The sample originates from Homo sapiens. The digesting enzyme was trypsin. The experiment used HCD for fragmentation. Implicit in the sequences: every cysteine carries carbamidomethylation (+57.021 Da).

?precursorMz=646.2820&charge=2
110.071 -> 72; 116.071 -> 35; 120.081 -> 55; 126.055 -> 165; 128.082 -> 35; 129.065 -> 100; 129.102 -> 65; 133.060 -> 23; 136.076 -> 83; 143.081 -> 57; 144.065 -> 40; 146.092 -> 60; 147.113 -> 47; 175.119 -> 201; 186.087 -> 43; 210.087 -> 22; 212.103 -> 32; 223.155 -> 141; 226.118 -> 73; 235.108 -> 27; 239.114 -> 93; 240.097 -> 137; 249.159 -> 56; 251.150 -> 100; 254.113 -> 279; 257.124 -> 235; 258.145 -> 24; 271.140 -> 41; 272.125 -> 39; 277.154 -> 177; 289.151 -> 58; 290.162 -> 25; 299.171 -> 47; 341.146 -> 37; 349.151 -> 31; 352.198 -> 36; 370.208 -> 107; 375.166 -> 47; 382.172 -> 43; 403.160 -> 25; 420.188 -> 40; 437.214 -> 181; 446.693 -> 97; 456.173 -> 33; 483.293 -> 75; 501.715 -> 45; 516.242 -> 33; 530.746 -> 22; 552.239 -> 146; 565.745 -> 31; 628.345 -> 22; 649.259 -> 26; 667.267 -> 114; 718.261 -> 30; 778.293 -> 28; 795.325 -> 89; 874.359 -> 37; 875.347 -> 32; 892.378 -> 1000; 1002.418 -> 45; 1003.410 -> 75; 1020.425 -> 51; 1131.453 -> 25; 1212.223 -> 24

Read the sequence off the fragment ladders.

The precursor at m/z 646.2820, charge 2+, has a neutral mass of 1290.549 Da.

For the y series, read from the C-terminus and start from water plus a proton (19.018):
y1 175.119: +156.101 = R
y3 437.214: +262.095 = possibly D + F, or M + M
y4 552.239: +115.025 = D
y5 667.267: +115.028 = D
y6 795.325: +128.058 = Q
y7 892.378: +97.053 = P
Last y -> MH+ (whole peptide): 399.18 = a gap, left open

b fragments, read from the N-terminus, starting with one proton (1.007):
b1 144.065: +143.058 = T with the terminal +42.01
b2 272.125: +128.060 = Q
b(n) 1002.418: +730.293 = a gap, left open
Between the last b ion and the whole peptide (MH+ - H2O): 271.13 = possibly D + R

Given the precursor mass, the b ion at 272.125 and the y ion at 892.378 break bonds that are 128.06 apart: Q
Given the precursor mass, the b ion at 1002.418 and the y ion at 437.214 break bonds that are 147.07 apart: F
Given the precursor mass, the b ion at 1002.418 and the y ion at 175.119 break bonds that are 115.03 apart: D

We match the spectrum to (ac)-TQQPQDDFDR, calculated mass 1290.548 Da.

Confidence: confident, 99%
Fragment ions: 116.071 -> a1; 120.081 -> Imm-F; 144.065 -> b1; 175.119 -> y1; 226.118 -> int QP; 254.113 -> b2-H2O; 257.124 -> int QQ; 272.125 -> b2; 341.146 -> int PQD; 382.172 -> b3-H2O; 420.188 -> y3-NH3; 437.214 -> y3; 446.693 -> y7(2+); 456.173 -> int PQDD; 501.715 -> y8-H2O(2+); 552.239 -> y4; 565.745 -> y9-H2O(2+); 649.259 -> y5-H2O; 667.267 -> y5; 778.293 -> y6-NH3; 795.325 -> y6; 874.359 -> y7-H2O; 875.347 -> y7-NH3; 892.378 -> y7; 1002.418 -> b8; 1003.410 -> y8-NH3